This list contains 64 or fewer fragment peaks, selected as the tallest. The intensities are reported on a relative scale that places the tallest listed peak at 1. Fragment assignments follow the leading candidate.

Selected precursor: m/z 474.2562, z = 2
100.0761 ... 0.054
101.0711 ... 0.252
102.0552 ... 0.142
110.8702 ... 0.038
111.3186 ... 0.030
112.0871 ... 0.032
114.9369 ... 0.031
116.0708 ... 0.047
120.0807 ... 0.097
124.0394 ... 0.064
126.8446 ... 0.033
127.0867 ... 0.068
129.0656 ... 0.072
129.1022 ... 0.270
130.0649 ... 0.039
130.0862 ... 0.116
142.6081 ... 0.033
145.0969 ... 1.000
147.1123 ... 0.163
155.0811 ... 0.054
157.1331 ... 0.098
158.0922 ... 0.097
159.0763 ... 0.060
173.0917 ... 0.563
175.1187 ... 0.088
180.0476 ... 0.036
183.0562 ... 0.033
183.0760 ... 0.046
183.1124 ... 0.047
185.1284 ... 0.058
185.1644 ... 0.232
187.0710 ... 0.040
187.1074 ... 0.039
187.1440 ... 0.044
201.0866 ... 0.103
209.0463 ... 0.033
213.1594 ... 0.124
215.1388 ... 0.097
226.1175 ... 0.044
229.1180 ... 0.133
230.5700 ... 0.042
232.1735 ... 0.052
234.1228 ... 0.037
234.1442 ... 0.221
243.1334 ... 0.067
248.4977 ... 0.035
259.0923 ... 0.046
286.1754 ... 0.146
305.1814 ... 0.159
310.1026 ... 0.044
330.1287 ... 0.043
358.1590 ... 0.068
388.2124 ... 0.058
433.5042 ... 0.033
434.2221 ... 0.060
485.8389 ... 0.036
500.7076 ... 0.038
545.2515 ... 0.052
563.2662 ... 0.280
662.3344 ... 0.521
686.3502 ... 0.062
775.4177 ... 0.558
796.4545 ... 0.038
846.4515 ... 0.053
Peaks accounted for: y1 147.1123 | y2 234.1442 | y3 305.1814 | y4 434.2221 | y5 563.2662 | y6 662.3344 | y7 775.4177 | y7^2 388.2124 | y8 846.4515 | b2 173.0917 | b3 286.1754 | y1-18 129.1022 | y1-17 130.0862 | y5-18 545.2515 | b2-18 155.0811 | a2 145.0969 | internal-AI-28 157.1331 | internal-AS 159.0763 | internal-EA-18 183.0760 | internal-AI 185.1284 | internal-IV-28 185.1644 | internal-EA 201.0866 | internal-IV 213.1594 | internal-VE 229.1180 | internal-EE 259.0923 | internal-EEA 330.1287 | internal-VEE 358.1590 | immonium E 102.0552
Best match: TAIVEEASK
Confidence: 99%
Molecular formula: C40H70N10O16; Error: +0.8 ppm; Bond coverage: 8 of 8; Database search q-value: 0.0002; Order taken from the database: none

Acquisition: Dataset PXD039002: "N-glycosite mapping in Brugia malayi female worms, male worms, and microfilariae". Species sampled: Brugia malayi. Sample details: material: whole worms; time: adult male; treatment: PNGase F deglycosylation in 18O water; extract: total tryptic peptides (no enrichment). Protein cleavage by trypsin. Spectrometer: Q Exactive.